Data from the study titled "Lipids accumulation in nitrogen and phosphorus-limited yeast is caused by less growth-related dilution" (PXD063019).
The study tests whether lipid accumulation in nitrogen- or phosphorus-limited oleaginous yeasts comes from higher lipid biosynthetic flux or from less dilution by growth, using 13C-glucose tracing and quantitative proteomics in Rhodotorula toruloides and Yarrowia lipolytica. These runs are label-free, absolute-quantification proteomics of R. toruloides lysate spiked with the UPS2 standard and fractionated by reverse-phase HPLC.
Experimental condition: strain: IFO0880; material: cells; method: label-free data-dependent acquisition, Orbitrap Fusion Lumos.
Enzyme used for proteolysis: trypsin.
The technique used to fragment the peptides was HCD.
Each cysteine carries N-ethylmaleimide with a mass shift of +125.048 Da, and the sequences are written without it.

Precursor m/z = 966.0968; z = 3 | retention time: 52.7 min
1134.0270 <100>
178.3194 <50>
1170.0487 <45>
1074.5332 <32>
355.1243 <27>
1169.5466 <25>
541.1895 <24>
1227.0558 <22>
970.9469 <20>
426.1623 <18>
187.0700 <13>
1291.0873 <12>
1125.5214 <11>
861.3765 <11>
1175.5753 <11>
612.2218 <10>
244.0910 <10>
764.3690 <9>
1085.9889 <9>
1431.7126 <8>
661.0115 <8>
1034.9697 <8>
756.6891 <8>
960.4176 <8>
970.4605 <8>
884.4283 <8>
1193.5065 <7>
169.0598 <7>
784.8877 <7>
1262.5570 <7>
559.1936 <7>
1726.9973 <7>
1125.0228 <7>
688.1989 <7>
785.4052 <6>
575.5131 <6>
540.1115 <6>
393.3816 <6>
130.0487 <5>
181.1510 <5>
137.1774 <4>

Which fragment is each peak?
764.3690 y7, 1074.5332 y11, 1175.5753 y12 +T, 1431.7126 y14 +QQ, 784.8877 y15^2 +H, 884.4283 y17^2 +AQ, 970.4605 y19^2 +GD, 1034.9697 y20^2 +E, 1134.0270 y22^2 +PT, 1169.5466 y23^2 +A, 1227.0558 y24^2 +D, 1262.5570 y25^2 +A, 1291.0873 y26^2 +G, 187.0700 b2 +EG, 559.1936 b6, 960.4176 b19^2, 1125.0228 y22-18^2, 1125.5214 y22-17^2, 169.0598 b2-18, 355.1243 b4-18, 426.1623 b5-18, 541.1895 b6-18, 612.2218 b7-18, 244.0910 internal GEG, 1170.0487 y23^2 M+1

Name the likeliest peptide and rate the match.
EGEGADAPTEGDAQHQQTPAAAASAWMAK
Estimated confidence: secure